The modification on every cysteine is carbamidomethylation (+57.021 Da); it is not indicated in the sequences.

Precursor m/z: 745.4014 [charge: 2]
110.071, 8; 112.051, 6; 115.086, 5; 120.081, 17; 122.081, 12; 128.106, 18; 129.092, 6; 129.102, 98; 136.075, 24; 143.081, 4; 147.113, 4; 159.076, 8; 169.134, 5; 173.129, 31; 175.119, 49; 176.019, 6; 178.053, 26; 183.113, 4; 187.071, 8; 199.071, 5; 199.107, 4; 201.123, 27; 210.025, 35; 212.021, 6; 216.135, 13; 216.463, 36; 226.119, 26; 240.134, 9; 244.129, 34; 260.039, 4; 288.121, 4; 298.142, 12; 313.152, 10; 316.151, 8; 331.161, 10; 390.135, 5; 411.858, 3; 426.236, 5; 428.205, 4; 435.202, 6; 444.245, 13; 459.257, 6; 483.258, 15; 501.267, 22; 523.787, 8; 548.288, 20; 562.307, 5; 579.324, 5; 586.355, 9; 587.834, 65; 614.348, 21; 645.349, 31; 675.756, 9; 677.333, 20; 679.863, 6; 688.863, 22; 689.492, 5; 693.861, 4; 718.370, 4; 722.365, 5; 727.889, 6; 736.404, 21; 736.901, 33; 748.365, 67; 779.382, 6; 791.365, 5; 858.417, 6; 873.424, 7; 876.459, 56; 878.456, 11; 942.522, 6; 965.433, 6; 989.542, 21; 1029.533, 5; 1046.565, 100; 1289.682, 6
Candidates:
#1 LSDKGLKAELMER, 90%
Modified residues: none | Molecular formula: C63H112N18O21S | Calculated mass: 1488.7970 Da | Intensity explained: 62% | Bond coverage: 11 of 12 | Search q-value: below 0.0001
Assigned peaks: 1046.565 (y9) | 748.365 (y6) | 587.834 (y10²⁺) | 876.459 (y7) | 175.119 (y1) | 244.129 (int(DK)) | 736.901 (precursor-H2O²⁺ 13C) | 173.129 (a2) | 645.349 (y11²⁺) | 201.123 (b2) | 501.267 (b5) | 688.863 (y12²⁺) | 736.404 (precursor-H2O²⁺) | 614.348 (b6) | 989.542 (y8) | 677.333 (y5) | 548.288 (y4) | 483.258 (b5-H2O) | 444.245 (b4) | 216.135 (int(DK-CO)) | 298.142 (b3-H2O) | 331.161 (int(SDK)) | 313.152 (int(SDK-H2O)) | 586.355 (a6) | 316.151 (b3) | 523.787 (y9²⁺) | 679.863 (y12-H2O²⁺) | 435.202 (y3) | 1289.682 (y11) | 942.522 (b9) | 1029.533 (y9-NH3) | 579.324 (y10-NH3²⁺) | 426.236 (b4-H2O) | 183.113 (b2-H2O)

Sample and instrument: Sample from Homo sapiens. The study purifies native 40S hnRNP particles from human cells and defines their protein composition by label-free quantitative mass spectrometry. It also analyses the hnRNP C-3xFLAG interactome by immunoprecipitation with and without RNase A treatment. Cleaved with trypsin.